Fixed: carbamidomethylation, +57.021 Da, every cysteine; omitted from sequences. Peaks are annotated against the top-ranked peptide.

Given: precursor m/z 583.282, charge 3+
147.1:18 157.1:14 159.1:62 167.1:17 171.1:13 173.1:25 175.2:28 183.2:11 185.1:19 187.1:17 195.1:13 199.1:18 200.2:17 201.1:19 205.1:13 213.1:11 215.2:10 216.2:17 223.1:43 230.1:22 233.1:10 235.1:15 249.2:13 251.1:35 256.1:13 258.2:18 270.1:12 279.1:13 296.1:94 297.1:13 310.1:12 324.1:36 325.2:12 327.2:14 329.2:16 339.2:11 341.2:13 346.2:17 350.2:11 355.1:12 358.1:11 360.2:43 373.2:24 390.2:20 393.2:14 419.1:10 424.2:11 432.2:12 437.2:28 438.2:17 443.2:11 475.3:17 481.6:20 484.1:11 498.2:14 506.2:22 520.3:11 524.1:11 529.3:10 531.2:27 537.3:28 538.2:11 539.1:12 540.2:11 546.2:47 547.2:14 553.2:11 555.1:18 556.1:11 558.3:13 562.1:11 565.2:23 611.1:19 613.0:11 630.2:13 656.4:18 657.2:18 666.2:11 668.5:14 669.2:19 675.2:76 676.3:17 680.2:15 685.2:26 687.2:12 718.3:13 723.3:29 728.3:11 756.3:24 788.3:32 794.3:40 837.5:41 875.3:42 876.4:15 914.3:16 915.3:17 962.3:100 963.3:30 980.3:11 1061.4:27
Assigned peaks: y9 = 962.3; a2 = 296.1; y6 = 675.2; y5 = 546.2; y3 = 360.2; y8 = 875.3; y14 2+ = 794.3; b2 = 324.1; y7 = 788.3; y9 13C = 963.3; b13 2+ = 723.3; b9 2+ = 537.3; y1 = 175.2; b3 or b7 2+ = 437.2; y10 = 1061.4; y10 2+ = 531.2; y9 2+ = 481.6; b5-H2O = 669.2; y12 2+ = 656.4; y6 13C = 676.3; y4 = 475.3; y8 13C = 876.4; y5 13C = 547.2; b5 = 687.2; y11 2+ = 613.0; b4 = 524.1; b3-H2O = 419.1
Putative peptide: CYISYVSSIEADGKR
Probability correct: 0.99
Close rivals: n/a
Elemental formula: C75H118N20O26S; Calculated monoisotopic mass: 1746.8247 Da; Backbone bonds with an ion: 14 of 14; Neutral mass: 1746.824 Da

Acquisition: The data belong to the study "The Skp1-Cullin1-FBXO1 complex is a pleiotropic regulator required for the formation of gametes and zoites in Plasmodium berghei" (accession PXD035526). The origin of the sample is Plasmodium berghei anka. The sample: strain: ANKA; extract: anti-HA co-immunoprecipitation. The fragment scans are low resolution (about ±0.5 m/z).